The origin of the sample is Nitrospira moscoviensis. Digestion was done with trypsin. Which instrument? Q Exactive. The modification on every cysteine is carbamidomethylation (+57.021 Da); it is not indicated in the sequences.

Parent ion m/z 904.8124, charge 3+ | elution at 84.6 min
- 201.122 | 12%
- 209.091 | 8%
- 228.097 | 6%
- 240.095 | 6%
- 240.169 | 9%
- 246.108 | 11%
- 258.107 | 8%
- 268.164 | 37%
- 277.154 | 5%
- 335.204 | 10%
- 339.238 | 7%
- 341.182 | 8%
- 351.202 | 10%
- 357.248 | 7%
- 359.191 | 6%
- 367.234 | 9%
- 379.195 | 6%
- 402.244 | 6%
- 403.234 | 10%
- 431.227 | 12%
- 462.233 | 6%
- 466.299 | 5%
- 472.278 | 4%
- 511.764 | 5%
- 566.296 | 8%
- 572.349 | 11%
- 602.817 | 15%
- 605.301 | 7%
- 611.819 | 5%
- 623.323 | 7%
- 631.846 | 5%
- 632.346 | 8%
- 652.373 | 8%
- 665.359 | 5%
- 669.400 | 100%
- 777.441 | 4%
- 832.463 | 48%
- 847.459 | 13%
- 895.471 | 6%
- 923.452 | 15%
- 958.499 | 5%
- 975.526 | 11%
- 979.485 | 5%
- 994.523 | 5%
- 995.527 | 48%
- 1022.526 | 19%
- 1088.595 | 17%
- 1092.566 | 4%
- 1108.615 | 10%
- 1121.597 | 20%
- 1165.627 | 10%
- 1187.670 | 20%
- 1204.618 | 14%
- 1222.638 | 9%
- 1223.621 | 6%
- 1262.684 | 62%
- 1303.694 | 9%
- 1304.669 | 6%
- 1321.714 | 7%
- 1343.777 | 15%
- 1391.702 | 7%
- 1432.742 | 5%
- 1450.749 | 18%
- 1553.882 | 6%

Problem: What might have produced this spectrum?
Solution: TGSLLQEGHVVTVEPGLYYPGLGAVR
Confidence in the match: 0.99

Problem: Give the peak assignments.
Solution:
ion	m/z
internal SL	201.12
b3-H2O	228.10
internal QE-H2O	240.10
b3	246.11
internal QE	258.11
internal PGL	268.16
internal LY	277.15
y7²⁺	335.20
b4-H2O	341.18
b4	359.19
y4	402.24
internal PGLY	431.23
b9²⁺	462.23
b5	472.28
b10²⁺	511.76
y6	572.35
b12-H2O²⁺	602.82
b12²⁺	611.82
y12²⁺	631.85
y7-NH3	652.37
y7	669.40
y8	832.46
b9	923.45
a10	994.52
y9	995.53
b10	1022.53
y10	1108.62
b11	1121.60
y11	1165.63
b12-H2O	1204.62
b12	1222.64
y12	1262.68
b13-H2O	1303.69
b13-NH3	1304.67
b13	1321.71
b14-H2O	1432.74
b14	1450.75